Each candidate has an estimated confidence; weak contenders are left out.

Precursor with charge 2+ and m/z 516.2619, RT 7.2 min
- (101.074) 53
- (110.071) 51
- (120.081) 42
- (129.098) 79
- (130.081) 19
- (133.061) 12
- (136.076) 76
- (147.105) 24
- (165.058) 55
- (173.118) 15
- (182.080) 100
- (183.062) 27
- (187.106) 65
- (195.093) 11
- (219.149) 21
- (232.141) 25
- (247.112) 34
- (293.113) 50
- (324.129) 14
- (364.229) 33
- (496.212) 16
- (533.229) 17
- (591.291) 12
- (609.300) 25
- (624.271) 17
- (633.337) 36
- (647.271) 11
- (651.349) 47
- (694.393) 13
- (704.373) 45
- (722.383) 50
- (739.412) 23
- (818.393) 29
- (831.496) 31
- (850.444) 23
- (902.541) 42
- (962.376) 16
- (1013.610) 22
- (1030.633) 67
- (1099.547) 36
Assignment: LIHGETAQY - 99%
PTMs: none | Molecular formula: C46H70N12O15 | Calculated monoisotopic mass: 1030.5084 Da | Precursor error: +0.9 ppm | Intensity explained: 39% | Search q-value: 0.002 | Observed mass: 1030.509 Da | Specificity: one end was not made by the enzyme
Fragment assignments: 182.080 y1, 136.076 imm(Y), 110.071 imm(H), 722.383 b7, 293.113 y2-NH3, 651.349 b6, 704.373 b7-H2O, 633.337 b6-H2O, 364.229 b3, 850.444 b8, 324.129 int HGE, 694.393 a7

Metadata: Digestion was done with trypsin.